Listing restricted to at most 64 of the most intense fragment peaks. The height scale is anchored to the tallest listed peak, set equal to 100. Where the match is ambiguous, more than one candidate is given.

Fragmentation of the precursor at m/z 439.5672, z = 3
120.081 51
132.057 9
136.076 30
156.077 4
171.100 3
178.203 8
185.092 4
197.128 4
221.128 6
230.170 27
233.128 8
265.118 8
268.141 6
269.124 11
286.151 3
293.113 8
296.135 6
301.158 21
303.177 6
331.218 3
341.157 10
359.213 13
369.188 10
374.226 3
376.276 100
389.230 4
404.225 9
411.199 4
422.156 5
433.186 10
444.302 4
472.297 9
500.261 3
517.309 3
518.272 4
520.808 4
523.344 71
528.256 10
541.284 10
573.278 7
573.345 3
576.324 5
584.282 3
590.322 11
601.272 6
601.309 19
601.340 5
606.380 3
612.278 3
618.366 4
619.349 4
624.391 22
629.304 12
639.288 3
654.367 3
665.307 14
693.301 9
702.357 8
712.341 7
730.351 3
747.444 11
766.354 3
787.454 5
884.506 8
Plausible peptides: {"M[Oxidation]ERPYTFK[TMT6plex]": "99%"}
PTMs: oxidation on M1 and a TMT 6/10/11-plex tag on K8; Error: +0.0 ppm; Explained intensity: 58%; Measured neutral mass: 1315.680 Da
Peak identities:
120.081 → imm F
136.076 → imm Y
230.170 → intact tag
265.118 → internal-YT
268.141 → internal-ER-H2O
286.151 → internal-ER
369.188 → b3-CH4SO
376.276 → y1
433.186 → b3
518.272 → internal-RPYT
520.808 → y6(2+)
523.344 → y2
576.324 → y7-H2O(2+)
606.380 → y3-H2O
624.391 → y3
629.304 → b5-CH4SO
665.307 → a5
693.301 → b5
730.351 → b6-CH4SO
787.454 → y4
884.506 → y5

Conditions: The sample was obtained from Mus musculus. Conditions of this sample: run type: fraction series; material: liver; genotype: Hlcs floxed; time: 24 h fasted; tmt mix: eGFP-injected control and iCre-injected Hlcs liver knockout; fraction: 17. The proteins underwent trypsin digestion. Acquisition details: instrument Orbitrap Fusion Lumos, fragmentation HCD.